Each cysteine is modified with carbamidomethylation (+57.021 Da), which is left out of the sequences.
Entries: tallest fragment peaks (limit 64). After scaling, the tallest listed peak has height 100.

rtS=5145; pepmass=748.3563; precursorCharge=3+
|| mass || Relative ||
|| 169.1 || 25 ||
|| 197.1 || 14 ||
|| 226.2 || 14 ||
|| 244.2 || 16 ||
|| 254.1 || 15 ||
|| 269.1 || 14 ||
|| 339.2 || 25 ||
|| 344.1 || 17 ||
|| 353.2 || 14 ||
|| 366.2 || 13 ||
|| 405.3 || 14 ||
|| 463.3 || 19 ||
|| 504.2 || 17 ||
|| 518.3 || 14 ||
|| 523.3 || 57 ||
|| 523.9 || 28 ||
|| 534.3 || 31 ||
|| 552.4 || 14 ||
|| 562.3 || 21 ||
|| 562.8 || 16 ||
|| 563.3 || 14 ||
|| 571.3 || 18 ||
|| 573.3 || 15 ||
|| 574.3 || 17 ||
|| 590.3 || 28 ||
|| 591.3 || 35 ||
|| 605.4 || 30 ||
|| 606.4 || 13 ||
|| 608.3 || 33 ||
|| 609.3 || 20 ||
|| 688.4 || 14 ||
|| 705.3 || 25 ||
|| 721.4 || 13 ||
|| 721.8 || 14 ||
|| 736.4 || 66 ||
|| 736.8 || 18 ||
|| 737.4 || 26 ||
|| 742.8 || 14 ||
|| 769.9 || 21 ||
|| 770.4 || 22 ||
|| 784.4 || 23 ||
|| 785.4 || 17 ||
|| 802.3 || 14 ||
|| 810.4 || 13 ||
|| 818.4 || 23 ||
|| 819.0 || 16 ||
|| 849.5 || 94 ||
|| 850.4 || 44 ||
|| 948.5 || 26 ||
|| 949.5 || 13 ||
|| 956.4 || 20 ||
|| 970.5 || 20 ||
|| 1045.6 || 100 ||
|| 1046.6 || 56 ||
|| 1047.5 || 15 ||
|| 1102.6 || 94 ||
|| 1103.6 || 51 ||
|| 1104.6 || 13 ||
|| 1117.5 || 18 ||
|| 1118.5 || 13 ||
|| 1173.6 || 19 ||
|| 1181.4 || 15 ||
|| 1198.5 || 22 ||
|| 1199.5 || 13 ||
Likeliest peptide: QM[+15.9949]NMSPPPGNAGPVIMSIEEK
Chance of being right: 50%
Runners-up: QMNM[+15.9949]SPPPGNAGPVIMSIEEK, 50%
The site of the modification is ambiguous.
Observed mass: 2242.047 Da
Ion assignments, assuming the first: y3 = 405.3, y4 = 518.3, y5 = 605.4, y6 = 736.4, y7 = 849.5, y8 = 948.5, y9 = 1045.6, y9^2 = 523.3, y10 = 1102.6, y11 = 1173.6, y14^2 = 721.4, y15^2 = 769.9, y16^2 = 818.4, b5 = 608.3, b6 = 705.3, b7 = 802.3, b9 = 956.4, b11^2 = 571.3, b12 = 1198.5, b5-H2O = 590.3, b7-H2O = 784.4, b11-H2O^2 = 562.3, y5+i = 606.4, y7+i = 850.4, y8+i = 949.5, y9+i = 1046.6, y10+i = 1103.6, b12+i = 1199.5

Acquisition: Taxonomy: Homo sapiens. Proteins were subjected to digestion with trypsin. The fragmentation method was HCD, and the measurements were made on Orbitrap Fusion Lumos. Fragment tolerance: 0.5 m/z.